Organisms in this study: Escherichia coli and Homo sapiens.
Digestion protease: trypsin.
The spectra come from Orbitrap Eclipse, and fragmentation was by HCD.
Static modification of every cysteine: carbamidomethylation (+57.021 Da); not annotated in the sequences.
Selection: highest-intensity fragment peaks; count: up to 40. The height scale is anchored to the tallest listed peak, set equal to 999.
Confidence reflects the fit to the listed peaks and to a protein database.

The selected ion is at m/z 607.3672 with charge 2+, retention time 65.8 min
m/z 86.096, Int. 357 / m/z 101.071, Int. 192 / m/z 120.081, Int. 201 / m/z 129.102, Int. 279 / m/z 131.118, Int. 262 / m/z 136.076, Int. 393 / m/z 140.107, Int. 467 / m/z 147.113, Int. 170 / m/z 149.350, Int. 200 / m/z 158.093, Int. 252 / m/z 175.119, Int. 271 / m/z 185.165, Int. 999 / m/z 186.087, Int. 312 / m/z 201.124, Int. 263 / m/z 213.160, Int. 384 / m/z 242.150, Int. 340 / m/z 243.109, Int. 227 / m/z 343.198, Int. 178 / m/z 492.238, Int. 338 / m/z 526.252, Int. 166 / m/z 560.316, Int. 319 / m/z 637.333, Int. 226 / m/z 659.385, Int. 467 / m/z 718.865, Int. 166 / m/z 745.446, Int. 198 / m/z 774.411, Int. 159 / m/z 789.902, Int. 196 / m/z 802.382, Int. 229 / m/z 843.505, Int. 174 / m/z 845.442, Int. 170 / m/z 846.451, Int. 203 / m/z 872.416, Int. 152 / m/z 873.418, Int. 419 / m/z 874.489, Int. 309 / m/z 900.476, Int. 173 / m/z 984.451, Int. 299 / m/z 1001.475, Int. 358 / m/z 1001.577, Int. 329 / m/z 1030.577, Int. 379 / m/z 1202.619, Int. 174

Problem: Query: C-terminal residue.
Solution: Arginine [R].

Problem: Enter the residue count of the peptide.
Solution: Residue count: 11.

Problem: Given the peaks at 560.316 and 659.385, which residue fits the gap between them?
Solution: That is a gap of 99.069, so it matches valine (V) (residue mass 99.068).

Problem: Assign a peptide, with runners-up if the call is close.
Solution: VLSAK[+56.0262]VVTNAR (prob. 90%)

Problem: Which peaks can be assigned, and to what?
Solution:
86.096  imm. L/I
158.093  y1-NH3+
175.119  y1+
185.165  a2+
213.160  b2+
343.198  int SAK[+56.0262]
560.316  y5+
659.385  y6+
843.505  y7+
1001.577  y9+

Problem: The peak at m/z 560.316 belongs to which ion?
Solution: m/z 560.316 corresponds to y5+, i.e. the last 5 residues (VTNAR), charge 1+.